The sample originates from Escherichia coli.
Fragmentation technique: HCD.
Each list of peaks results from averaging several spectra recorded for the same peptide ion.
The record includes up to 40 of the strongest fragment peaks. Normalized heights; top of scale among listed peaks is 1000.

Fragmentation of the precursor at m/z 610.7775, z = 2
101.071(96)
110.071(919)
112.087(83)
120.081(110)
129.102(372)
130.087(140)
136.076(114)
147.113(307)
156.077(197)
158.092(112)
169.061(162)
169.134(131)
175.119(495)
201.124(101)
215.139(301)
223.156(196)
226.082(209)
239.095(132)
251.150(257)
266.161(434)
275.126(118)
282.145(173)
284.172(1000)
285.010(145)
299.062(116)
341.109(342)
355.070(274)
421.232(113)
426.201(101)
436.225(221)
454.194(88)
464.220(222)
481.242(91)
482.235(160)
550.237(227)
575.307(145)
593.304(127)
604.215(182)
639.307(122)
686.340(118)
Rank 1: Q[Gln->pyro-Glu]NDLQAM[Oxidation]HHK
Reliability: secure, 99%
Modifications: cyclisation to pyroglutamate on Q1 and oxidation on M7
Calculated mass: 1219.5404 Da
Matched intensity: 49%
Cleavages seen: 7 of 9
Source protein: Dihydroorotate dehydrogenase (quinone) (pyrD, P0A7E1)
Organism: Escherichia coli
Ion assignments:
- y1 +K, 147.113
- y2 +H, 284.172
- y3 +H, 421.232
- y5 +AM[Oxidation], 639.307
- b2 +Q[Gln->pyro-Glu]N, 226.082
- b3 +D, 341.109
- b4 +L, 454.194
- y1-H2O, 129.102
- y1-NH3, 130.087
- y2-H2O, 266.161
- y5-CH4SO, 575.307
- a4, 426.201
- Imm-Q, 101.071
- Imm-H, 110.071